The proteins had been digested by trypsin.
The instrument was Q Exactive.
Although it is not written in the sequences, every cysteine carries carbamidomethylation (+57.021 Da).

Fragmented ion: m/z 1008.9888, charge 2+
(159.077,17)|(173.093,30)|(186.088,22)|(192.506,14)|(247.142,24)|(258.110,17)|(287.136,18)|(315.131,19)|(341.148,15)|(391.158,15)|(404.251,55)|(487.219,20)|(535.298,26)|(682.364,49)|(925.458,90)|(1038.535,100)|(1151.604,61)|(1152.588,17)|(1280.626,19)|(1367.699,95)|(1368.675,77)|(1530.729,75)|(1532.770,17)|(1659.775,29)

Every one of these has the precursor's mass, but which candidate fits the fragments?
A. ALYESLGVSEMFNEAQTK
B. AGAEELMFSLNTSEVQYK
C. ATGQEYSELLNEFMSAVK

C

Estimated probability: 0.99
What each peak is: y4 = 404.251 | y5 = 535.298 | y6 = 682.364 | y8 = 925.458 | y9 = 1038.535 | y10 = 1151.604 | y12 = 1367.699 | y13 = 1530.729 | y14 = 1659.775 | b2 = 173.093 | b5 = 487.219 | b4-NH3 = 341.148 | internal-TG = 159.077 | internal-GQ = 186.088 | internal-QE = 258.110 | internal-TGQ = 287.136 | internal-GQE = 315.131